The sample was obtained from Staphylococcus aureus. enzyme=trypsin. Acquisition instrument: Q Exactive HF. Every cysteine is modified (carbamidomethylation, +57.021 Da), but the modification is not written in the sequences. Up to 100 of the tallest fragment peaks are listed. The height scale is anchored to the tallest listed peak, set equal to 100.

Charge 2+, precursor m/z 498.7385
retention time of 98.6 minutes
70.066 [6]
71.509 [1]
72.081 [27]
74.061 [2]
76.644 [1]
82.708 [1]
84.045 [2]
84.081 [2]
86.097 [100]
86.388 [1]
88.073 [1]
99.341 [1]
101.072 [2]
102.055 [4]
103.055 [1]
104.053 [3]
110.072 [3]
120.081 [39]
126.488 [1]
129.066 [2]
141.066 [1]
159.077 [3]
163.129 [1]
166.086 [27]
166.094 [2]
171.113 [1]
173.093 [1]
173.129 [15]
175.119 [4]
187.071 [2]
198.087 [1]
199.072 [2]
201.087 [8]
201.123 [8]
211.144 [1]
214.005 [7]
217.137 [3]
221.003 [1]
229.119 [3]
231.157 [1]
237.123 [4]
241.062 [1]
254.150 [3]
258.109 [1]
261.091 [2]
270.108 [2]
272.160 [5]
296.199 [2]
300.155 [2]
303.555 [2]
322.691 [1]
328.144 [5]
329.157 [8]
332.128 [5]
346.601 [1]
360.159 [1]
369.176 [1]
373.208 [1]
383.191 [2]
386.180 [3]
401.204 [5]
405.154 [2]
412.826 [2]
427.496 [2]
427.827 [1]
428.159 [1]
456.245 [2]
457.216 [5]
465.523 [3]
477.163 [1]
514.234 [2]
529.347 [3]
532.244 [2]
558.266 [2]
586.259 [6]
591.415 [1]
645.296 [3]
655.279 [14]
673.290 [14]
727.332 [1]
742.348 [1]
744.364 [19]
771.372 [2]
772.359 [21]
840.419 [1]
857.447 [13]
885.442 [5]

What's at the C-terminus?
The residue is phenylalanine (F).

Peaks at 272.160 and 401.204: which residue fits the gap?
Taking the difference yields 129.044, in agreement with glutamate (E), residue mass 129.043.

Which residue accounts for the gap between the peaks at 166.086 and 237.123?
Peak-to-peak difference 71.037; matches alanine (A), residue mass 71.037.

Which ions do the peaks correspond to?
y1 +F at 166.09; y2 +A at 237.12; b2 +TV at 201.12; b3 +A at 272.16; b4 +E at 401.20; b5 +M at 532.24; b3-H2O at 254.15; b4-H2O at 383.19; b5-H2O at 514.23; b7-H2O at 742.35; a1 at 74.06; a2 at 173.13; a4 at 373.21; int. DA-CO at 159.08; int. VA at 171.11; int. AE-CO at 173.09; int. DA at 187.07; int. AE at 201.09; int. ID at 229.12; int. EM at 261.09; int. VAE at 300.16; int. AEM at 332.13; int. MID at 360.16; V immonium at 72.08; E-H2O immonium at 84.05; L/I immonium at 86.10; E immonium at 102.06; M immonium at 104.05; F immonium at 120.08

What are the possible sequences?
TVAEMIDAF [99%]

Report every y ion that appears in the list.
y1 and y2.

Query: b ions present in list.
b2, b3, b4 and b5.

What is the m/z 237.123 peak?
Peak m/z 237.123 -> y2: the last 2 residues (AF), charge 1+.

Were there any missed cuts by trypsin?
No.